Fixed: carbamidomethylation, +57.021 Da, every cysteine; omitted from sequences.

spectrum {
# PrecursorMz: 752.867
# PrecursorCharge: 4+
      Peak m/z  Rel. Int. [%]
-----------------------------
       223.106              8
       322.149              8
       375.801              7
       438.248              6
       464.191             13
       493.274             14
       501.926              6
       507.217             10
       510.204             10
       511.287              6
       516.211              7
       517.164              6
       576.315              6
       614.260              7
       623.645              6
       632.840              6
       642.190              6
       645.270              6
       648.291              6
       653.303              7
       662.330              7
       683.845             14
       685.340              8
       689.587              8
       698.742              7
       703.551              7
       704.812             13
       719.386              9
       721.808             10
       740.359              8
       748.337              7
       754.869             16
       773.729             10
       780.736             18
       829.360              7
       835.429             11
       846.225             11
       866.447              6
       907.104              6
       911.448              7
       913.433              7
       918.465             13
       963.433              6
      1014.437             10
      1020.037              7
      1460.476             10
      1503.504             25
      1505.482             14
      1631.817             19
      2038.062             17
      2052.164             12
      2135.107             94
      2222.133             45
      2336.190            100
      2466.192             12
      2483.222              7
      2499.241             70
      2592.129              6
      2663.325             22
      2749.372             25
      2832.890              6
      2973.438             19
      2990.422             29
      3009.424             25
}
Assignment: AGMSYYNSPGLHVQHMGASHGITRPSPR
Conf.: strong, 90%
Modified residues: none; Elemental formula: C129H198N42O38S2; Calculated mass: 3007.4294 Da; Matched intensity: 43%; Cleavages seen: 9 of 27; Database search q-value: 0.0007; Protein match: Coiled-coil domain-containing protein 6 (Ccdc6, D3YZP9); Protein positions: 381-408; Species: Mus musculus; Measured neutral mass: 3007.439 Da; Order taken from the database: A1-M3, S4-Y5, G10-V13, M16-R28
Annotated peaks: 438.248 (y4-H2O); 501.926 (y14+++); 510.204 (b5); 683.845 (y13++); 1631.817 (y15); 2038.062 (y19); 2135.107 (y20); 2222.133 (y21); 2336.190 (y22); 2499.241 (y23); 2749.372 (y25)

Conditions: Source species: Mus musculus. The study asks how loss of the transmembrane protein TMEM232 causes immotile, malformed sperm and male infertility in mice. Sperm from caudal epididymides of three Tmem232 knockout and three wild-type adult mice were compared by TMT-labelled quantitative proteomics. Conditions of this sample: material: sperm from caudal epididymis; time: 8 weeks old; multiplexed genotypes: Tmem232 knockout and wild type. Proteins were digested with trypsin. The mass spectrometer used for acquisition was timsTOF Pro. The peak lists were processed by MaxQuant, which moves fragments of known charge to their 1+ m/z.